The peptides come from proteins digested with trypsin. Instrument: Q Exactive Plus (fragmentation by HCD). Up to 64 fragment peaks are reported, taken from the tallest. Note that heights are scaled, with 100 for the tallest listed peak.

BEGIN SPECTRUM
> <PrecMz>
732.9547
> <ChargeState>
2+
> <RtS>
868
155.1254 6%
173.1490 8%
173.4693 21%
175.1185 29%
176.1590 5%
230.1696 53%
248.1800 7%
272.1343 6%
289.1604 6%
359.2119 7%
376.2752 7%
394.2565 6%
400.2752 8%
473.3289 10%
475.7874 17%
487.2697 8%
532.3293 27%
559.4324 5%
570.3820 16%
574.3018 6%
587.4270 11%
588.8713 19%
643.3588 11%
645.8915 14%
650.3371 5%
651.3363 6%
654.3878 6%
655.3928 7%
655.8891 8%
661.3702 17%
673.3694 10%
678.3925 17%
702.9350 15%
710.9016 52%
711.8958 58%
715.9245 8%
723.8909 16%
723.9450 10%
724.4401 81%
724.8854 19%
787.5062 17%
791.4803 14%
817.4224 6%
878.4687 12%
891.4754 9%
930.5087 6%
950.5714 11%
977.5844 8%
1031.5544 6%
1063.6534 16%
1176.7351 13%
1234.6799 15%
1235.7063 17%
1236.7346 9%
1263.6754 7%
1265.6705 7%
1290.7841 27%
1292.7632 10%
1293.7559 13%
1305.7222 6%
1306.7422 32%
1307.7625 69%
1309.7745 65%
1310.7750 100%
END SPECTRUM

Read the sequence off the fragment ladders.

The neutral mass of the precursor (m/z 732.9547, 2+) is 1463.895 Da.

The y-ion series, read from the C-terminus, with a start of 19.018 (water plus a proton):
y1 175.1185: +156.1007 = R
y2 289.1604: +114.0419 = N
y? 678.3925: +389.2321 = a stretch that the mass alone does not identify
y? 878.4687: +200.0762 = perhaps A + E (order unknown)
MH+ exceeds the last y ion by 586.43, corresponding to K(+229.16) with the terminal +229.16

The b ions, taken from the N-terminus, build up from a proton (1.007):
b1 587.4270: +586.4197 = K(+229.16) with the terminal +229.16
b3 787.5062: +200.0792 = perhaps A + E (order unknown)
b4 950.5714: +163.0652 = Y
b5 1063.6534: +113.0820 = L/I
b6 1176.7351: +113.0817 = L/I
b7 1290.7841: +114.0490 = N
The whole peptide (MH+ - H2O) lies 156.11 above the last b ion, matching R

So far the sequence reads (tmt)-K(tmt)[200.0792]YLLNR, with masses in place of the unread parts. I and L are not distinguished.

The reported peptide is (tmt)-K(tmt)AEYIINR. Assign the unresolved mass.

- AE: calculated 200.080, observed 200.0792
Calculated mass 1463.887 Da; observed 1463.895 Da.

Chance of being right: 0.90
Peak annotations: 175.1185 -> y1+ | 230.1696 -> whole tag | 272.1343 -> y2-NH3+ | 289.1604 -> y2+ | 475.7874 -> b4++ | 532.3293 -> b5++ | 559.4324 -> a1+ | 587.4270 -> b1+ | 588.8713 -> b6++ | 645.8915 -> b7++ | 661.3702 -> y5-NH3+ | 678.3925 -> y5+ | 723.9450 -> precursor-H2O++ | 724.4401 -> precursor-NH3++ | 787.5062 -> b3+ | 878.4687 -> y7+ | 950.5714 -> b4+ | 1063.6534 -> b5+ | 1176.7351 -> b6+ | 1290.7841 -> b7+